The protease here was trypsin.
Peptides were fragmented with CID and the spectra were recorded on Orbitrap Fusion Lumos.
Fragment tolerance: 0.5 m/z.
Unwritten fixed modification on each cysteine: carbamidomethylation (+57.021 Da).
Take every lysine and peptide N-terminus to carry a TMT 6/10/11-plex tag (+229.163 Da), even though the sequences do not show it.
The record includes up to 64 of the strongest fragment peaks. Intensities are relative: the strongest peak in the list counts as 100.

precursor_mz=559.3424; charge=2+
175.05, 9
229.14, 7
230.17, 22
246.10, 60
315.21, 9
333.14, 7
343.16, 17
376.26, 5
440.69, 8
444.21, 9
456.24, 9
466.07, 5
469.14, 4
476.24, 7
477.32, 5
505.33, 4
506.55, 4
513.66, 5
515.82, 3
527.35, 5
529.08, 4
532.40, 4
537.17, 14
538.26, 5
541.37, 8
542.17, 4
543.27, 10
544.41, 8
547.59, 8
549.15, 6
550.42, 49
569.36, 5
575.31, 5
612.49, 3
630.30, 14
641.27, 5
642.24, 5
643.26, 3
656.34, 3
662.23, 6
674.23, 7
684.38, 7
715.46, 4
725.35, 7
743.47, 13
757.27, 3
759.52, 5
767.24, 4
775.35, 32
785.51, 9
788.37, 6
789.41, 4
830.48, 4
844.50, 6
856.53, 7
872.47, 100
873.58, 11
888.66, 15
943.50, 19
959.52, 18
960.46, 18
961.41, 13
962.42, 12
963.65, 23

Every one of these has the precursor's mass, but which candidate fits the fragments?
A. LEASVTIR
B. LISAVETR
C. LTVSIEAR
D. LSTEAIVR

Final answer: C, LTVSIEAR.

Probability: 0.99
Peak identities: y1 at 175.05, y2 at 246.10, y5 at 575.31, y6 at 674.23, y7 at 775.35, b1 at 343.16, b2 at 444.21, b3 at 543.27, b4 at 630.30, b5 at 743.47, b6 at 872.47, b7 at 943.50, y2-NH3 at 229.14, y6-H2O at 656.34, y7-H2O at 757.27, b5-H2O at 725.35, a1 at 315.21, a5 at 715.46, a6 at 844.50, prec-H2O 2+ at 550.42, b6 M+1 at 873.58